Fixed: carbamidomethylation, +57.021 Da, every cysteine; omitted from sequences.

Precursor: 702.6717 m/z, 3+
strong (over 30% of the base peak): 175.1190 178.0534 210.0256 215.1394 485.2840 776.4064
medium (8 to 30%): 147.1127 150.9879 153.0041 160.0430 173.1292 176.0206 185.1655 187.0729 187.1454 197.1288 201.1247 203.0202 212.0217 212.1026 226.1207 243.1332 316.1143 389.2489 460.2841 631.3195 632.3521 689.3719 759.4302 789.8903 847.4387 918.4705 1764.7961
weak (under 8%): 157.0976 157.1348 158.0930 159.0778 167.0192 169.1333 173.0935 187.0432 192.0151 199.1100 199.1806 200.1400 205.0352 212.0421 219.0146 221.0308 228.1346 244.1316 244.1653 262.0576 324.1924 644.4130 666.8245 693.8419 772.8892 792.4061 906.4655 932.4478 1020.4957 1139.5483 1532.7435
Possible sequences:
1. ELVGEELNDSNM(ox)DALAGGKK 0.99
Modifications: oxidation on M12 | Monoisotopic mass: 2104.9947 Da | Observed mass: 2104.993 Da
Peak identities:
147.1127  y1
215.1394  a2
243.1332  b2
324.1924  b3-H2O
389.2489  y4
460.2841  y5
644.4130  y7
759.4302  y8
906.4655  y9
932.4478  y18²⁺
1020.4957  y10
1764.7961  y17

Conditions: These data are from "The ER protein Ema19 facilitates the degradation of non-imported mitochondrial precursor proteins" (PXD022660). Species listed for the study: Chlamydomonas reinhardtii and Saccharomyces cerevisiae. Sample conditions: material: cell lysate; medium: full medium with 2% glucose; extract: GFP-Trap co-immunoprecipitation, on-bead tryptic digest. Digestion: trypsin. For these measurements the instrument was Q Exactive HF. These are deconvoluted peaks, so an ion of higher charge, the precursor included, can appear at its 1+ m/z.